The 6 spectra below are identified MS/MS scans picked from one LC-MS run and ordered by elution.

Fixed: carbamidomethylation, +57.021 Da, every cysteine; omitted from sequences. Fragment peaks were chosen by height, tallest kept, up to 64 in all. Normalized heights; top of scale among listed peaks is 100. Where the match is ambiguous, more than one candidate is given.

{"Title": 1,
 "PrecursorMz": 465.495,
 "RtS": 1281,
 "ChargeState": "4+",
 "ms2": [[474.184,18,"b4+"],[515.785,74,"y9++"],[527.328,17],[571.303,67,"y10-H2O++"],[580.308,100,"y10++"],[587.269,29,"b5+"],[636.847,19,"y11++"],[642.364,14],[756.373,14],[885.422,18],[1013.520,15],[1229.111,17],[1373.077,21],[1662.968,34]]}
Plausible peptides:
1. SEEQLLEGGDRELQKK (confidence 90%)
Bond coverage: 4 of 15 | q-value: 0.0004

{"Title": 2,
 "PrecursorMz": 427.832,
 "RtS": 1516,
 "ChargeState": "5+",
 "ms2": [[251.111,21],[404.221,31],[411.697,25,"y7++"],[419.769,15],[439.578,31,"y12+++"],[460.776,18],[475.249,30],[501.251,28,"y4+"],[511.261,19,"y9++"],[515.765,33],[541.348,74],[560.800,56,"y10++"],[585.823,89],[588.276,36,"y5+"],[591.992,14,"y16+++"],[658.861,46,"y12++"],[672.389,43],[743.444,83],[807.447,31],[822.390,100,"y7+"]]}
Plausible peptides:
1. FDVSKLEPVVAKPHSPDNR (confidence 90%)
Bond coverage: 7 of 18 | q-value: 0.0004

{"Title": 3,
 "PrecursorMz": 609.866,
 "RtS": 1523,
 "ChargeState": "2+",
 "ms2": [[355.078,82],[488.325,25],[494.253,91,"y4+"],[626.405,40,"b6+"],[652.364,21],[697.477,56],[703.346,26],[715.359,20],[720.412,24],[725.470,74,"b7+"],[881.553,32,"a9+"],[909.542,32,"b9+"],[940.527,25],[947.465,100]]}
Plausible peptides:
1. RISLGVVPSYK (confidence 90%)
Bond coverage: 3 of 10 | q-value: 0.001

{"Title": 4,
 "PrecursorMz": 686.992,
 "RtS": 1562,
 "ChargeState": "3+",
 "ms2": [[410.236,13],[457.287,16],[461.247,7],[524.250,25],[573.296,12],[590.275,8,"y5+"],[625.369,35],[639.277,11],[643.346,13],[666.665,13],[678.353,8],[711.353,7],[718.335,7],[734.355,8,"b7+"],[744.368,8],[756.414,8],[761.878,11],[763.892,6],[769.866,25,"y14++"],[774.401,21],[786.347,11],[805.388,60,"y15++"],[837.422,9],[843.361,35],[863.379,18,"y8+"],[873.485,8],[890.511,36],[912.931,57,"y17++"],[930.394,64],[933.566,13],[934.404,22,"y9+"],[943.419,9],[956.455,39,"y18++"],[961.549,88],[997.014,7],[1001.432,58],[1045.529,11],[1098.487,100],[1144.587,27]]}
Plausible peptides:
1. FSSQAGRFPFAGSEEDAQK (confidence 90%)
Bond coverage: 8 of 18 | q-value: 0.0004
Probable second peptide in the scan: KPTGLGAPPAAPASGFDGYER, 3+, precursor 687.02. Ions: y4+ 524.250, b7+ 625.369, y5+ 639.277, y6+ 786.347, y7+ 843.361, b10+ 890.511, y8+ 930.394, b11+ 961.549, y9+ 1001.432, y10+ 1098.487

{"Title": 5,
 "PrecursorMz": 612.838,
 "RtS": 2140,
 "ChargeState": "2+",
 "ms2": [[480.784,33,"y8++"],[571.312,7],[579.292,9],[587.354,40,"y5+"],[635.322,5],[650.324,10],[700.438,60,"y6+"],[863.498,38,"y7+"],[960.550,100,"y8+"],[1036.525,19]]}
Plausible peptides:
1. TYPYILEGLR (confidence 90%)
Bond coverage: 4 of 9 | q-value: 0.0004

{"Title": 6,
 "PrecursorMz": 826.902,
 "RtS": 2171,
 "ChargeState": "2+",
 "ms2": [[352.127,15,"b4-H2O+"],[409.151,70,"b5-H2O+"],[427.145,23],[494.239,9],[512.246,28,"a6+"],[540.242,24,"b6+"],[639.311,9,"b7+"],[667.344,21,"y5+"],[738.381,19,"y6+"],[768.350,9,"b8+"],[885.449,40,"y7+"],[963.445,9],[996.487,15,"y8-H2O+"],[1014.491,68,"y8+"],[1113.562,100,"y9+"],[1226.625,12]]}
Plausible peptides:
1. [-17.0265]-QGNSGIVEFAYQQTK (confidence 90%)
Bond coverage: 5 of 14 | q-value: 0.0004

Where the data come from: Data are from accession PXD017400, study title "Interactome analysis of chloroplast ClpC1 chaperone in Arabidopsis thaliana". The sample was prepared from Arabidopsis thaliana. Experimental condition: material: rosette leaf, StrepTactin affinity eluate. Enzyme: trypsin. The mass spectrometer used for acquisition was Q Exactive.